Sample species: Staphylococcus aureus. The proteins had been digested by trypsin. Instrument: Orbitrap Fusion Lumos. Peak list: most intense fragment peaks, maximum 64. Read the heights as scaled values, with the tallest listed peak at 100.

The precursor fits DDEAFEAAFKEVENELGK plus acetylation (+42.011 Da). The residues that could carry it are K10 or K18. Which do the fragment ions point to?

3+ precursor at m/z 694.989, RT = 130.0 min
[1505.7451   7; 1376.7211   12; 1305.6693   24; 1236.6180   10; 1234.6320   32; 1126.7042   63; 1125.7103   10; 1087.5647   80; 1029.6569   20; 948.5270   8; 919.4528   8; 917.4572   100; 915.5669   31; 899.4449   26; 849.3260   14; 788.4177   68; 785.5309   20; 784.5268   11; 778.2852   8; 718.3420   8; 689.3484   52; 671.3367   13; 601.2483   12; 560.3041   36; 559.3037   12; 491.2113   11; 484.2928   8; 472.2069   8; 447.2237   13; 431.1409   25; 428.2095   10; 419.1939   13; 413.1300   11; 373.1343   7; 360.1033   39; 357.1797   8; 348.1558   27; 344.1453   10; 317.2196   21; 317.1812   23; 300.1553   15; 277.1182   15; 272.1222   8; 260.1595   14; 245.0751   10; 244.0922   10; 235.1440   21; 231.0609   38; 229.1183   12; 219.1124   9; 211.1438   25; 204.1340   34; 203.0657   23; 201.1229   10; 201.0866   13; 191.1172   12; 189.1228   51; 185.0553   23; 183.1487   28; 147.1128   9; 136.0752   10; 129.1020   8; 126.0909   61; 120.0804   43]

The site turns out to be K10: DDEAFEAAFK[Acetyl]EVENELGK. There is a fit between y6 at 689.3484, y7 at 788.4177 and y8 at 917.4572 and K10, and none between y6 at 689.3484, y7 at 788.4177 and y8 at 917.4572 and K18.

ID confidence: fairly high, 90%
Labelled peaks: imm(F) 120.08, imm(K(ac)-NH3) 126.09, y1-H2O 129.10, y1 147.11, AF-CO internal 191.12, EA internal 201.09, EV-CO internal 201.12, a2 203.07, y2 204.13, AF internal 219.11, EV internal 229.12, b2 231.06, EN internal 244.09, DE internal 245.08, EAA internal 272.12, FE internal 277.12, K[Acetyl]E internal 300.16, y3 317.22, EAF internal 348.16, NEL internal 357.18, b3 360.10, ENE internal 373.13, b4-H2O 413.13, AFEA internal 419.19, b4 431.14, FK[Acetyl]E internal 447.22, EVEN internal 472.21, y5 560.30, y6-H2O 671.34, y6 689.35, b7 778.29, y7 788.42, b8 849.33, y8-H2O 899.44, y8 917.46, y9 1087.56, y10 1234.63, y11 1305.67, y13 1505.75